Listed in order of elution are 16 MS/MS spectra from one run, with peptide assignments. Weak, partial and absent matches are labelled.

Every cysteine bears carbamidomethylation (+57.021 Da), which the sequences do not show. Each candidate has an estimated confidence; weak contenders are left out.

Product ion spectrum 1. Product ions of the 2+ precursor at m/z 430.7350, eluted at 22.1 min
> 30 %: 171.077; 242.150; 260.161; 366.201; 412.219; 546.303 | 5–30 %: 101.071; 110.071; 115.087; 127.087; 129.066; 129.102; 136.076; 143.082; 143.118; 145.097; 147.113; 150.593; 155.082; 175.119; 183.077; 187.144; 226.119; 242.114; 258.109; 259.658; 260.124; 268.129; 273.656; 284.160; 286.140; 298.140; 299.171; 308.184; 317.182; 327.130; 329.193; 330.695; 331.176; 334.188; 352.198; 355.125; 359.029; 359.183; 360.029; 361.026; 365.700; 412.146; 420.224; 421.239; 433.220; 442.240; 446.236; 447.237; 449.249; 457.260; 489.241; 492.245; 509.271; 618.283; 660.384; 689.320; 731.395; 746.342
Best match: ITHPPPQA
Estimated confidence: 30%
Next best: something else, probability 70%
Peaks accounted for: 101.071 imm Q; 110.071 imm H; 187.144 a2; 273.656 b5++; 298.140 y3-NH3; 334.188 b3-H2O; 352.198 b3; 412.219 y4; 449.249 b4; 492.245 y5-NH3; 509.271 y5; 546.303 b5

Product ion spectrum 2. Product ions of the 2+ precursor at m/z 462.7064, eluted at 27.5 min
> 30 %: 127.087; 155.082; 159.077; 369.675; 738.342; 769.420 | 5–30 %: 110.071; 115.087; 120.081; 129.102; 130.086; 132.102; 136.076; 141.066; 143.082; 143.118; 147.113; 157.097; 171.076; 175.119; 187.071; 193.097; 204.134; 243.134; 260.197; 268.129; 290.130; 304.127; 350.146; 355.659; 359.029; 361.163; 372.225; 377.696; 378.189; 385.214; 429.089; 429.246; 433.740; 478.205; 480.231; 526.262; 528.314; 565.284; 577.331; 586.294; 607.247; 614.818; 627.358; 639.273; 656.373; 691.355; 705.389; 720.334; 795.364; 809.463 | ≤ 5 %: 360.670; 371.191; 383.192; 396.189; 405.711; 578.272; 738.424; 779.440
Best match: unknown

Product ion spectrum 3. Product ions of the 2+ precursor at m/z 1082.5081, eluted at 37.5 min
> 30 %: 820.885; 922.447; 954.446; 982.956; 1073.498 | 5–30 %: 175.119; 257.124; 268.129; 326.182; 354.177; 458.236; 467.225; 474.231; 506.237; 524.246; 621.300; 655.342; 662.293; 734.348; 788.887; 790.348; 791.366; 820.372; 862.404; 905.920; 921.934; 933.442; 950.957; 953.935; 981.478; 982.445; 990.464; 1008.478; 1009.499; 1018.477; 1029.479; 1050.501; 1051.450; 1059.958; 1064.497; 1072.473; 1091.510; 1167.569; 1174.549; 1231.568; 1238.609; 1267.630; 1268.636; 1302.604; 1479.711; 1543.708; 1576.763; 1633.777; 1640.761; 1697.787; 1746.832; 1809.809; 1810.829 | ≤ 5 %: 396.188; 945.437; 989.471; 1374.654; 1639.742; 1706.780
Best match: GAAGPP[Oxidation]GPP[Oxidation]GAAGTP[Oxidation]GLQGMP[Oxidation]GER
Estimated confidence: 40%
Next best: GAAGPP[Oxidation]GPP[Oxidation]GAAGTP[Oxidation]GLQGM[Oxidation]PGER, probability 35%; something else, probability 25%
Same sequence; the site is what is uncertain.
Peaks accounted for for the leading candidate: 175.119 y1; 257.124 b4; 268.129 internal GPP[Oxidation]; 326.182 a5; 354.177 b5; 467.225 b6; 474.231 y4; 506.237 b7-H2O; 524.246 b7; 621.300 b8; 662.293 y6; 734.348 b9; 790.348 y7; 791.366 b10; 820.885 y17++; 862.404 b11; 905.920 y19++; 933.442 b12; 945.437 y20-H2O++; 954.446 y20++; 982.956 y21++; 990.464 b13; 1018.477 y22++; 1073.498 y10; 1091.510 b14; 1174.549 y11; 1231.568 y12; 1302.604 y13; 1374.654 b17; 1543.708 y16; 1640.761 y17; 1697.787 y18; 1810.829 y19

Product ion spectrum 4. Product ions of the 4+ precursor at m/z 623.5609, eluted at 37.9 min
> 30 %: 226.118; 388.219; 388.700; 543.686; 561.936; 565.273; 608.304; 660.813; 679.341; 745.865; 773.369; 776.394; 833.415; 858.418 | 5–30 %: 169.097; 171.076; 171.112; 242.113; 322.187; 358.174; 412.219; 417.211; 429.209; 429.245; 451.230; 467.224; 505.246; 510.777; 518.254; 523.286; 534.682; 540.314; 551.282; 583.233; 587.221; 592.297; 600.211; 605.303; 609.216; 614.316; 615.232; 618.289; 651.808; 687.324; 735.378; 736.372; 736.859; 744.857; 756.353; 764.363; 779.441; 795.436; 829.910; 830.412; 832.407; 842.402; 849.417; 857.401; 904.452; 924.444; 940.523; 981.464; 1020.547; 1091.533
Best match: GIP[Oxidation]GSHGLP[Oxidation]GP[Oxidation]KGETGPAGPAGYP[Oxidation]GAK
Estimated confidence: 35%
Next best: something else, probability 65%
Peaks accounted for: 169.097 internal PA; 171.076 internal P[Oxidation]G; 171.112 b2; 226.118 internal GPA; 242.113 internal P[Oxidation]GA; 388.219 y4; 388.700 y8++; 412.219 internal P[Oxidation]GP[Oxidation]K; 417.211 y9++; 451.230 internal PAGPAG; 551.282 y5; 565.273 b6; 608.304 y6; 679.341 y7; 735.378 b8; 736.859 b16-H2O++; 745.865 b16++; 776.394 y8; 829.910 b18++; 830.412 b9-H2O; 833.415 y9; 849.417 b19-H2O++; 858.418 b19++; 904.452 y10

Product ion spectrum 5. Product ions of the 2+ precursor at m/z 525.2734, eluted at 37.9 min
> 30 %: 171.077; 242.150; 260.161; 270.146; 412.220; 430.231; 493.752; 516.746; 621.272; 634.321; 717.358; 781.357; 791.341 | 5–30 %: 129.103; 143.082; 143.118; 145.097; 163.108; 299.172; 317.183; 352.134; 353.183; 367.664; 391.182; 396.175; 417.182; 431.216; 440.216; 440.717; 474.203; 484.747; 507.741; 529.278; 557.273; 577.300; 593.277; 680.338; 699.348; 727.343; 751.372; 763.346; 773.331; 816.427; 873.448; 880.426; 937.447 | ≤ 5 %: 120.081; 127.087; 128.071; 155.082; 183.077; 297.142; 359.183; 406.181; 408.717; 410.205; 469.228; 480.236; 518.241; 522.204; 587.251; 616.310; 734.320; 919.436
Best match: not identified

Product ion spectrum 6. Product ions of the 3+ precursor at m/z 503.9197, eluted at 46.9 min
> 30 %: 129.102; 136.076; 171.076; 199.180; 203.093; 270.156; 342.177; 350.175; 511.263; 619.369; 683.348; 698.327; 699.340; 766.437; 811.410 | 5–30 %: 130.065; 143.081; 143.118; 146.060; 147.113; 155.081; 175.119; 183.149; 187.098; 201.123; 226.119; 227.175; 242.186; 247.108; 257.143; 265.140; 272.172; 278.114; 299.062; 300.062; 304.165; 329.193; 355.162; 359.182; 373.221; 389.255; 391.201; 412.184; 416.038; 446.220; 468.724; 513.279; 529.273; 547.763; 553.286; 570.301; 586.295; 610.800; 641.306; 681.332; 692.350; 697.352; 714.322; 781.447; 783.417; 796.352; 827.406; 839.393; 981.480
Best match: no peptide assigned

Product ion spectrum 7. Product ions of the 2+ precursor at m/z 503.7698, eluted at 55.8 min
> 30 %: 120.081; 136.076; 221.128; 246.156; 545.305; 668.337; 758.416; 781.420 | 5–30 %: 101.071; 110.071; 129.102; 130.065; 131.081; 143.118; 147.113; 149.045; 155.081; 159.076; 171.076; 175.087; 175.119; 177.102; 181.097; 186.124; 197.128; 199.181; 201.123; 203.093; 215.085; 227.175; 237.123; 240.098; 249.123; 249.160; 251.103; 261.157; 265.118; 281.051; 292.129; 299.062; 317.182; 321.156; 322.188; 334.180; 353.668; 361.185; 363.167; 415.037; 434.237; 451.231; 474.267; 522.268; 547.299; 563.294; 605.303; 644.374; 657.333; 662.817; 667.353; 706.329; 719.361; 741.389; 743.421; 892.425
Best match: TFNVALN[Deamidated]AR
Estimated confidence: 99%
Peaks accounted for: 120.081 imm F; 175.119 y1; 221.128 a2; 246.156 y2; 249.123 b2; 361.185 y3; 363.167 b3; 474.267 y4; 545.305 y5; 644.374 y6; 741.389 y7-NH3; 758.416 y7

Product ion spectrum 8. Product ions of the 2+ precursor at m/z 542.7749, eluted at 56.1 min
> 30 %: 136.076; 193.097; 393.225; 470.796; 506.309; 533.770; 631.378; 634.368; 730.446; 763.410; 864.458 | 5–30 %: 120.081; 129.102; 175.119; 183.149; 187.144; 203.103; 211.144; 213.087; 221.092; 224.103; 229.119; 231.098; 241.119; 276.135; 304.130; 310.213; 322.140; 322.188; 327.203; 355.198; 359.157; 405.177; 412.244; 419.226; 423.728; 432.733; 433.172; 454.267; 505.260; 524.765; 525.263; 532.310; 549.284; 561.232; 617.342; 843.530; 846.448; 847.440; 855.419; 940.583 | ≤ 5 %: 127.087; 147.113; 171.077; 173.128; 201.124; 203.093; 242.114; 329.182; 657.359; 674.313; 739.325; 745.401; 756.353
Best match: GYTQ[Deamidated]QLAFR
Estimated confidence: 99%
Peaks accounted for: 120.081 imm F; 136.076 imm Y; 175.119 y1; 193.097 a2; 203.103 internal TQ[Deamidated]-CO; 213.087 internal TQ[Deamidated]-H2O; 221.092 b2; 231.098 internal TQ[Deamidated]; 304.130 b3-H2O; 322.140 b3; 322.188 y2; 359.157 internal TQ[Deamidated]Q; 393.225 y3; 423.728 y7-H2O++; 432.733 y7++; 433.172 b4-H2O; 505.260 y8-H2O++; 506.309 y4; 533.770 precursor-H2O++; 561.232 b5-H2O; 617.342 y5-NH3; 634.368 y5; 674.313 b6-H2O; 763.410 y6; 846.448 y7-H2O; 847.440 y7-NH3; 864.458 y7

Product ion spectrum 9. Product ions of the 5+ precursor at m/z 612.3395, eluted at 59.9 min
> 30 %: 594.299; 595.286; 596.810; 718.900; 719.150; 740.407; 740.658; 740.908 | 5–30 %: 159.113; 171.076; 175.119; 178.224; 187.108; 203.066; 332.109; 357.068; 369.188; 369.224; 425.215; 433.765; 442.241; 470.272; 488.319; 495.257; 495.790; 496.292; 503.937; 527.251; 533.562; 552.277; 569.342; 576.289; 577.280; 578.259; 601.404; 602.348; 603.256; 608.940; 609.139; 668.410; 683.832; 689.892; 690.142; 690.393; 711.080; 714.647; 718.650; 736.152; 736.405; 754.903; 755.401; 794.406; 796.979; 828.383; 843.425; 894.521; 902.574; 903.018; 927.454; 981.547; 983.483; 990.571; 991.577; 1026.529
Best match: VSDIRPGSDPTKPDATLVVKN[Deamidated]HQLIVTR
Estimated confidence: 80%
Next best: VSDIRPGSDPTKPDATLVVKNHQ[Deamidated]LIVTR, probability 10%
Same sequence; the site is what is uncertain.
Peaks accounted for for the leading candidate: 159.113 a2; 175.119 y1; 187.108 b2; 433.765 y7++; 488.319 y4; 601.404 y5; 602.348 y16+++; 608.940 precursor-NH3^5; 609.139 precursor-NH3^5 iso1; 711.080 y19+++; 796.979 y14++; 903.018 y16++; 927.454 b9; 981.547 y8

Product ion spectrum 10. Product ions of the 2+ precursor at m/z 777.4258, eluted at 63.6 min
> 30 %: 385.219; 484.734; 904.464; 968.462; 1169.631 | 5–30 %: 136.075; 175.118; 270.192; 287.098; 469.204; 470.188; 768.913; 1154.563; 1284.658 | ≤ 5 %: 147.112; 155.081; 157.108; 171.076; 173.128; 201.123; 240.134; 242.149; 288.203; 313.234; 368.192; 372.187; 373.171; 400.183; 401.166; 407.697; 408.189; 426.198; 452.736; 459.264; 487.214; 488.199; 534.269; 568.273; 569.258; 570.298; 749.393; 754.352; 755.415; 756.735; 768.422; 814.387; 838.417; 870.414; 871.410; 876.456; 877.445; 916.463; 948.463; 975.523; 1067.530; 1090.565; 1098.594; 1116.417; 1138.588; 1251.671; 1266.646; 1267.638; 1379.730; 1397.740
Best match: RLN[Deamidated]AYTGVVYLQR
Estimated confidence: 99%
Peaks accounted for: 136.075 imm Y; 157.108 y1-H2O; 175.118 y1; 270.192 b2; 368.192 b3-NH3; 385.219 b3; 459.264 y8-H2O++; 768.422 precursor-H2O++; 768.913 precursor-NH3++; 876.456 b8; 975.523 b9; 1098.594 y9; 1138.588 b10; 1169.631 y10; 1251.671 b11; 1266.646 y11-H2O; 1267.638 y11-NH3; 1284.658 y11; 1379.730 b12; 1397.740 y12

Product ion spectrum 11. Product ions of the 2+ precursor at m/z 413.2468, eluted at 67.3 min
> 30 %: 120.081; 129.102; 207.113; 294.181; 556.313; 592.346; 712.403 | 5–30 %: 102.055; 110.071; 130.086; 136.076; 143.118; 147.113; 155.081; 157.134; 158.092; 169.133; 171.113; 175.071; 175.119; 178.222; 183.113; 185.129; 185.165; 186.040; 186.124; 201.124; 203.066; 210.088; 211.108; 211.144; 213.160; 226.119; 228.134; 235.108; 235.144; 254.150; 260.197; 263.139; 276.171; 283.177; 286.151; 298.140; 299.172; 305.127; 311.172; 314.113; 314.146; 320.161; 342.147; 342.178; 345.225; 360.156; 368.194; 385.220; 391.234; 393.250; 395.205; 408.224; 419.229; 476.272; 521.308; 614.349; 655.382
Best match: LGVYVFK
Estimated confidence: 99%
Peaks accounted for: 120.081 imm F; 129.102 y1-H2O; 130.086 y1-NH3; 136.076 imm Y; 143.118 a2; 147.113 y1; 171.113 b2; 276.171 y2-H2O; 294.181 y2; 320.161 internal GVY; 393.250 y3; 419.229 internal GVYV; 556.313 y4; 655.382 y5; 712.403 y6

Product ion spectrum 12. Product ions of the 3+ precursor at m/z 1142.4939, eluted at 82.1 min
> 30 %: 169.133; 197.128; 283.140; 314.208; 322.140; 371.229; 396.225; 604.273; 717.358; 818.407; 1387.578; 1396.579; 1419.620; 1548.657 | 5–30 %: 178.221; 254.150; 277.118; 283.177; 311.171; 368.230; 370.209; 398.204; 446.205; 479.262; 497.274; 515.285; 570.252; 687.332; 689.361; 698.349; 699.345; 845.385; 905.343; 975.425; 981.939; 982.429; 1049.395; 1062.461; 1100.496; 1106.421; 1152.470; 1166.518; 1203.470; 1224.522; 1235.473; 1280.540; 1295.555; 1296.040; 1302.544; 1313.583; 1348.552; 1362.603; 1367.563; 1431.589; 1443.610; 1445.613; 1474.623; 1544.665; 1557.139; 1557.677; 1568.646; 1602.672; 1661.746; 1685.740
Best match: SAYPGQITSNM[Oxidation]FCAGYLEGGKDSCQGDSGGPVV
Estimated confidence: 99%
Peaks accounted for: 254.150 internal GPV; 283.140 internal PGQ; 311.171 internal GGPV; 314.208 y3; 322.140 b3; 371.229 y4; 396.225 internal PGQI; 446.205 internal YPGQ; 497.274 y6-H2O; 515.285 y6; 604.273 b6; 687.332 y8; 689.361 a7; 699.345 b7-H2O; 717.358 b7; 818.407 b8; 975.425 y10; 1062.461 y11; 1166.518 b11; 1296.040 y25-NH3++; 1313.583 b12; 1362.603 y14; 1419.620 y15; 1544.665 b14; 1548.657 y16; 1661.746 y17

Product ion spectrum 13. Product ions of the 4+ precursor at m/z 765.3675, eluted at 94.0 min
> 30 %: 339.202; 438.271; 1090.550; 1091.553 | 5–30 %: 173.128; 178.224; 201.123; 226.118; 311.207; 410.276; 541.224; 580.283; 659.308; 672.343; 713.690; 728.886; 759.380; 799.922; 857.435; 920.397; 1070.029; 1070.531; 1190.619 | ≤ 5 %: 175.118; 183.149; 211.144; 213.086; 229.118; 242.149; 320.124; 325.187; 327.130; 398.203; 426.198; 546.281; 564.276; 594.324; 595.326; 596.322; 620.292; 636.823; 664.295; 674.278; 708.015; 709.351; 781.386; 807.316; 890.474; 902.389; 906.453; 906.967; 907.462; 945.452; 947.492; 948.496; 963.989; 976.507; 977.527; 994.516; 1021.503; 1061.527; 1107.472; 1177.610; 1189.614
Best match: N[Deamidated]ISDGFDGIPDNVDAALALPAHSYSGRER
Estimated confidence: 85%
Next best: something else, probability 15%
Peaks accounted for: 175.118 y1; 201.123 a2; 229.118 b2; 320.124 internal DGF; 327.130 internal PDN; 426.198 internal PDNV; 541.224 internal PDNVD; 580.283 y10++; 636.823 y11++; 672.343 y12++; 713.690 y20+++; 728.886 y13++; 799.922 y15++; 807.316 b8; 857.435 y16++; 902.389 b9-H2O; 906.967 y17++; 907.462 y17++ iso1; 920.397 b9; 963.989 y18++; 1021.503 y19++; 1070.029 y20++; 1070.531 y20++ iso1

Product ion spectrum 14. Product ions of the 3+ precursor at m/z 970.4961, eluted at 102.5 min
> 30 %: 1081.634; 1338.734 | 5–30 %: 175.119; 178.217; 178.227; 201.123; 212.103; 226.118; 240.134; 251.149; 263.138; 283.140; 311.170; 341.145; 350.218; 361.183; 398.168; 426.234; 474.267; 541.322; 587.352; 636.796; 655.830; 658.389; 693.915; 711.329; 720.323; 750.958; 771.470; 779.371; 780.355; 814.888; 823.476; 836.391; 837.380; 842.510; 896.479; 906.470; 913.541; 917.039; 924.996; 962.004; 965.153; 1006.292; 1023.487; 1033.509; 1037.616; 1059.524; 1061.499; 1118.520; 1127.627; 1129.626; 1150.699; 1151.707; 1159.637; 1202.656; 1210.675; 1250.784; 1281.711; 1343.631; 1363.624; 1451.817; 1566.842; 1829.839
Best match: AQ[Deamidated]LQHEAGPGAGPGADLGAEPAAALALLGER
Estimated confidence: 60%
Next best: AQLQ[Deamidated]HEAGPGAGPGADLGAEPAAALALLGER, probability 35%
Same sequence; the site is what is uncertain.
Peaks accounted for for the leading candidate: 175.119 y1; 212.103 internal GPG; 226.118 internal AGP; 240.134 internal PAA; 283.140 internal AGPG; 311.170 internal PAAA; 341.145 internal PGAD; 361.183 y3; 474.267 y4; 541.322 y11++; 587.352 y5; 636.796 b14++; 658.389 y6; 771.470 y7; 779.371 b7; 814.888 b18++; 836.391 b8; 842.510 y8; 896.479 y19++; 913.541 y9; 924.996 y20++; 1033.509 a11; 1061.499 b11; 1081.634 y11; 1118.520 b12; 1210.675 y12; 1281.711 y13; 1338.734 y14; 1343.631 b15; 1451.817 y15; 1566.842 y16

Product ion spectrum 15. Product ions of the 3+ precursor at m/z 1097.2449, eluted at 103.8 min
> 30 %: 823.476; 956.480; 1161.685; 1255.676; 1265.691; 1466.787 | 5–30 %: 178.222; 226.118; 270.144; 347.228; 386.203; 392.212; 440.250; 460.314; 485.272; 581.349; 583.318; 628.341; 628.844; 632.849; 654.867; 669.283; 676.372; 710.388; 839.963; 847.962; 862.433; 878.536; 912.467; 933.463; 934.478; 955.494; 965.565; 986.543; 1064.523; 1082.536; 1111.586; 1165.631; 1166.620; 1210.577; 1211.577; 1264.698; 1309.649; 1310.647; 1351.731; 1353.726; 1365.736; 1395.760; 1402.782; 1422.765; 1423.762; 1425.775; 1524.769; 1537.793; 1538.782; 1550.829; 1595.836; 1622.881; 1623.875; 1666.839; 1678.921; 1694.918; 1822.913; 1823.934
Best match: AGQRPSLSGTPLVSAN[Deamidated]QGVTGM[Oxidation]PVSAFTVILSK with an M+2 precursor
Estimated confidence: 85%
Next best: something else, probability 15%
Peaks accounted for: 347.228 y3; 386.203 internal QGVT; 460.314 y4; 581.349 y11++; 583.318 b12++; 632.849 b13++; 654.867 y12++; 676.372 b14++; 710.388 b7; 878.536 y8; 955.494 b10; 965.565 y9; 1161.685 y11; 1165.631 b12; 1264.698 b13; 1265.691 b13 iso1; 1351.731 b14; 1365.736 y13; 1402.782 y14-CH4SO; 1422.765 b15; 1423.762 b15 iso1; 1466.787 y14; 1537.793 b16; 1622.881 y16; 1623.875 y16 iso1

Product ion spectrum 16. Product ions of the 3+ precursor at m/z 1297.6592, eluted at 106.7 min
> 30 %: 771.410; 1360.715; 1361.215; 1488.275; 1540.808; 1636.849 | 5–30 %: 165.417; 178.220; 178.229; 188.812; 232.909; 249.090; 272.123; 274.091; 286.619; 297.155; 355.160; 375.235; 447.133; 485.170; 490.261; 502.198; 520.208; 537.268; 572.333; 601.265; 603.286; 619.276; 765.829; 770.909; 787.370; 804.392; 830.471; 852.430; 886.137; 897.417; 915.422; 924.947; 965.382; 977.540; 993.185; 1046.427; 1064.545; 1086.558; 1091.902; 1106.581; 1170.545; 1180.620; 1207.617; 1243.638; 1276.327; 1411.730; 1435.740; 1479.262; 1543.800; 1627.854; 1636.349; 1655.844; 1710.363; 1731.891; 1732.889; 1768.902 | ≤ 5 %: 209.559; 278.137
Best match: GVN[Deamidated]VTM[Oxidation]PAQPGTPPLSSTQLQIDPSLHEFQLVDLSR with an M+1 precursor
Estimated confidence: 90%
Peaks accounted for: 249.090 internal TM[Oxidation]; 272.123 b3; 297.155 internal PAQ; 375.235 y3; 490.261 y4; 601.265 b6-H2O; 619.276 b6; 770.909 y13++; 771.410 y13++ iso1; 787.370 b8; 830.471 y7; 897.417 b9-H2O; 915.422 b9; 977.540 y8; 1106.581 y9; 1170.545 b12; 1243.638 y10; 1360.715 y24++; 1361.215 y24++ iso1; 1479.262 y27-H2O++; 1488.275 y27++; 1540.808 y13; 1543.800 y28-NH3++; 1636.349 y30++; 1636.849 y30++ iso1; 1655.844 y14

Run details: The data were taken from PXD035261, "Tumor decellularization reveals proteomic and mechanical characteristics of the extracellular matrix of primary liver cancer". Sampled organism(s): Homo sapiens. The enzyme used for digestion was trypsin. Instrument used: Orbitrap Fusion Lumos. Fragmentation used: HCD.